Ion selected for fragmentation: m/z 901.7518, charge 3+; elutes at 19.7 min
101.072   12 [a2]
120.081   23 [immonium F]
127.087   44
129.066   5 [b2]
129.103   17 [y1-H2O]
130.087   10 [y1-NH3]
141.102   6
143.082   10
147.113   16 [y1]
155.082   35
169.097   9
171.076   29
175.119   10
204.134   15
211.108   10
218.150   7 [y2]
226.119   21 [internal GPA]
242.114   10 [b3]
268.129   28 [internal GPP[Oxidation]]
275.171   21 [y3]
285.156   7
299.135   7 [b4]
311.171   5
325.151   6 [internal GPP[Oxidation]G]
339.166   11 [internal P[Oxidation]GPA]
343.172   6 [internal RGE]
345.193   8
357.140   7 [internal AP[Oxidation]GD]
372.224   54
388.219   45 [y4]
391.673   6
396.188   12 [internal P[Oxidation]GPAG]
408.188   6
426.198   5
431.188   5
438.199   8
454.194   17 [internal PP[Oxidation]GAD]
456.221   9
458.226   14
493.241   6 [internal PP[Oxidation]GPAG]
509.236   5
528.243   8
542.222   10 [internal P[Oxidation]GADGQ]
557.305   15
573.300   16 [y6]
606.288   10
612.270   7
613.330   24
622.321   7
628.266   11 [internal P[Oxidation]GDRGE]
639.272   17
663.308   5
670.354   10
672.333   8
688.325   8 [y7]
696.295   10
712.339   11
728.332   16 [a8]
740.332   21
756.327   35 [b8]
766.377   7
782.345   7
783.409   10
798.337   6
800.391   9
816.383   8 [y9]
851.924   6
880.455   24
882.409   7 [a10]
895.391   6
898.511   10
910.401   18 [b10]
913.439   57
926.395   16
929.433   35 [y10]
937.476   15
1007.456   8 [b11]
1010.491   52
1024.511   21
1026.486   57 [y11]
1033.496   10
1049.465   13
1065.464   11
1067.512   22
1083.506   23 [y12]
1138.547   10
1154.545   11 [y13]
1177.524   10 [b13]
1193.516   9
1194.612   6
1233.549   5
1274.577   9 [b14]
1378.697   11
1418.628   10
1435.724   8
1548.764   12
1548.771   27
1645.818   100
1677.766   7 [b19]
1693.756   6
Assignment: GAP[Oxidation]GDRGEPGPP[Oxidation]GPAGFAGPP[Oxidation]GADGQP[Oxidation]GAK
Confidence in the match: unlikely, 35%
Competing matches: GAPGDRGEP[Oxidation]GPP[Oxidation]GPAGFAGPP[Oxidation]GADGQP[Oxidation]GAK [unlikely, 15%]

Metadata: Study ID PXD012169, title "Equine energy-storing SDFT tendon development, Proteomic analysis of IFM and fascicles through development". The biological source of the sample is Equus caballus. Sample details: material: superficial digital flexor tendon fascicles. Proteins were subjected to digestion with trypsin. The data come from Q Exactive.